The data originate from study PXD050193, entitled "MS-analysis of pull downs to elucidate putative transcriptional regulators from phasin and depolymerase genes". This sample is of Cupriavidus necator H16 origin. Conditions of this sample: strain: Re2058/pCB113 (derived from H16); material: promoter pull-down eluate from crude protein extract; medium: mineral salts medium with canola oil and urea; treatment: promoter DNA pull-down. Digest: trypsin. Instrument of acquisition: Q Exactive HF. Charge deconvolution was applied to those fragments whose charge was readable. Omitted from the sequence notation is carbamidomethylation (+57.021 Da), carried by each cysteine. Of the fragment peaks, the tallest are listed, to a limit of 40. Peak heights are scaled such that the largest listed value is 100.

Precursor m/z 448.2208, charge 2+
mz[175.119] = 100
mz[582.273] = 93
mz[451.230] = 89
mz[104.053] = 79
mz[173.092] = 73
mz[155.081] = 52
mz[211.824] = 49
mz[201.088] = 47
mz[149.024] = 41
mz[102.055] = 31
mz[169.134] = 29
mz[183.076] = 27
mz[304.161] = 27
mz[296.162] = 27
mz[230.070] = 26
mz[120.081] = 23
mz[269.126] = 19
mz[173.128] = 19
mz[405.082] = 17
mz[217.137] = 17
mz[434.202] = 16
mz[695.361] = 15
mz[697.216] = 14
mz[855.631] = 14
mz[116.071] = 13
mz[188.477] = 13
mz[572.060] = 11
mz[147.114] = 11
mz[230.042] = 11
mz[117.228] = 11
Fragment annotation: 175.119 [y1]; 304.161 [y2]; 451.230 [y3]; 582.273 [y4]; 695.361 [y5]; 201.088 [b2]; 434.202 [y3-17]; 183.076 [b2-18]; 296.162 [b3-18]; 102.055 [a1]; 173.092 [a2]; 104.053 [imm. M]; 120.081 [imm. F]
Best candidate: EALMFER 99%
Modifications: none
Chemical formula: C39H62N10O12S
Mass error: +0.1 ppm
Explained intensity: 64%
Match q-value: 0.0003
Residues the ladder does not order: E1-A2